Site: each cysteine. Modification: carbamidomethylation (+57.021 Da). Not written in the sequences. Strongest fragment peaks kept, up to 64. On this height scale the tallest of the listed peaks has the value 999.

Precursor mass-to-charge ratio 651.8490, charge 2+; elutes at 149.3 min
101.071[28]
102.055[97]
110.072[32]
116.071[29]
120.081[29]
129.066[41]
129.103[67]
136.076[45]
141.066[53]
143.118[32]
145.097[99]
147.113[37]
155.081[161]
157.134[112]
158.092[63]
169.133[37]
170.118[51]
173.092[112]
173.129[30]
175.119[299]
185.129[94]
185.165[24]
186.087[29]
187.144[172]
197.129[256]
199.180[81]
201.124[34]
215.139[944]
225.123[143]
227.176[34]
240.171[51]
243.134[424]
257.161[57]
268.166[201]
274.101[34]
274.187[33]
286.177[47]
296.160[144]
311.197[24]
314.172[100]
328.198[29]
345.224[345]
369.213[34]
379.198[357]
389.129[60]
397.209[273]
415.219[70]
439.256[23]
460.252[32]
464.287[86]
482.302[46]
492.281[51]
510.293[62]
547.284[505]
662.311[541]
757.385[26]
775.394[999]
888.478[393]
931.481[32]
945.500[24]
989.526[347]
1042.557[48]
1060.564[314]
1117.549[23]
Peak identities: a1 = 102.06; internal-AT-CO = 145.10; internal-AT-H2O = 155.08; internal-LA-CO = 157.13; y1-NH3 = 158.09; internal-AT = 173.09; y1 = 175.12; internal-LA = 185.13; internal-II-CO = 199.18; a2 = 215.14; b2-H2O = 225.12; internal-II = 227.18; b2 = 243.13; y2-NH3 = 257.16; internal-SDA = 274.10; y2 = 274.19; a3 = 286.18; b3-H2O = 296.16; b3 = 314.17; y3-NH3 = 328.20; y3 = 345.22; y7-H2O^2 = 379.20; internal-DSDA = 389.13; b4-H2O = 397.21; b4 = 415.22; y4 = 460.25; b5-H2O = 510.29; y5 = 547.28; y6 = 662.31; y7-H2O = 757.39; y7 = 775.39; y8 = 888.48; y9 = 989.53; y10-H2O = 1042.56; y10 = 1060.56
Top hit: ELATIIDSDAVR - near certain
Modified residues: none
Cleavages seen: 10 of 11
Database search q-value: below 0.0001
Organism: Bordetella bronchiseptica
Observed mass: 1301.683 Da

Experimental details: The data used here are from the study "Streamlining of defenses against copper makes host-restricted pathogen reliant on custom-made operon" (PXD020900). Sample origin: Bordetella bronchiseptica. Sample details: material: cells; medium: Stainer-Scholte medium. Proteolysis: trypsin. Note that the instrument was Q Exactive.